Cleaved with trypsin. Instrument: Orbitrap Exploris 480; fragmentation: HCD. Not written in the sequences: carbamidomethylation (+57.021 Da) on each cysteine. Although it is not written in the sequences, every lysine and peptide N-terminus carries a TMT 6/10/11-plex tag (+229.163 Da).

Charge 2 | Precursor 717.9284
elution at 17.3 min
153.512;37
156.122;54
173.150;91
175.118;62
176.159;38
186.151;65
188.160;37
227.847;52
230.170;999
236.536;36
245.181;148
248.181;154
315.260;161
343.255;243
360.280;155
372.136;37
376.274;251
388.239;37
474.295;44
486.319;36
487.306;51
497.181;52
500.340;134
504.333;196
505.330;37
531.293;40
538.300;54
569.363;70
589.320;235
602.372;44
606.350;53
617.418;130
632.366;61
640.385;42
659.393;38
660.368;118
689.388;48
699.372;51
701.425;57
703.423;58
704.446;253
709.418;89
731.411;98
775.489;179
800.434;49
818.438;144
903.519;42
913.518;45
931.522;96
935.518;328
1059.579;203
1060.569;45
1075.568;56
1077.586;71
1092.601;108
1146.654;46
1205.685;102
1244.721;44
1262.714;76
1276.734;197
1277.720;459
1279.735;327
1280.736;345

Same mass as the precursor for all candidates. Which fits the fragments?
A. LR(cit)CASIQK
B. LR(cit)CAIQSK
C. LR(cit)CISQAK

Choice A (LR(cit)CASIQK). For the b and y ions, the match counts are 14 for A, 10 for B and 8 for C.

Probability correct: 0.90
Labelled peaks: y1 +K (376.274), y2 +Q (504.333), y3 +I (617.418), y4 +S (704.446), y5 +A (775.489), y6 +C (935.518), y7 +R(cit) (1092.601), b1 +L (343.255), b2 +R(cit) (500.340), b3 +C (660.368), b4 +A (731.411), b5 +S (818.438), b6 +I (931.522), b7 +Q (1059.579), y2-NH3 (487.306), y7-NH3 (1075.568), b5-H2O (800.434), b6-H2O (913.518), a1 (315.260), a3 (632.366), prec-NH3^2 (709.418), cleaved tag (230.170)